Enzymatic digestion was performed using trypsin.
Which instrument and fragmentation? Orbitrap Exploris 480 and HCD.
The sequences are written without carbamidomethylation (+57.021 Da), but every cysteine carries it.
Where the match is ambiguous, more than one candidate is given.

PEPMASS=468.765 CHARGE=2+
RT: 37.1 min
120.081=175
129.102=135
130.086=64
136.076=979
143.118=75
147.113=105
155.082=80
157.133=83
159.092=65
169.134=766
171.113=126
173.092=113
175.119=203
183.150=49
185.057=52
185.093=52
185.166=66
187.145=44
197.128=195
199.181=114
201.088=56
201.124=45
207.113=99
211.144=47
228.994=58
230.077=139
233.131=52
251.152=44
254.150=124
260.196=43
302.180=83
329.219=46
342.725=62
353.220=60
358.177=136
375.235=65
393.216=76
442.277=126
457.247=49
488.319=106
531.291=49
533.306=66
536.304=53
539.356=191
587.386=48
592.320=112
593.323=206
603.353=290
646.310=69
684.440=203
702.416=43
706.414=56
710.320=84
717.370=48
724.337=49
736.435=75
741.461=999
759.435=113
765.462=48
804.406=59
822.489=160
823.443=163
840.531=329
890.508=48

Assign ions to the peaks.
147.113 is y1 +K, 393.216 is y3 +M[Oxidation]V, 603.353 is y5 +PI, 302.180 is y5²⁺, 823.443 is y7 +GY, 171.113 is b2 +IG, 129.102 is y1-H2O, 130.086 is y1-NH3, 329.219 is y3-CH4SO, 539.356 is y5-CH4SO, 702.416 is y6-CH4SO, 759.435 is y7-CH4SO, 143.118 is a2, 358.177 is int. PIM[Oxidation], 457.247 is int. PIM[Oxidation]V, 136.076 is Imm-Y

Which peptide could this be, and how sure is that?
IGYPIM[Oxidation]VK (prob. 95%)

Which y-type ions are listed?
y1, y3, y5 and y7.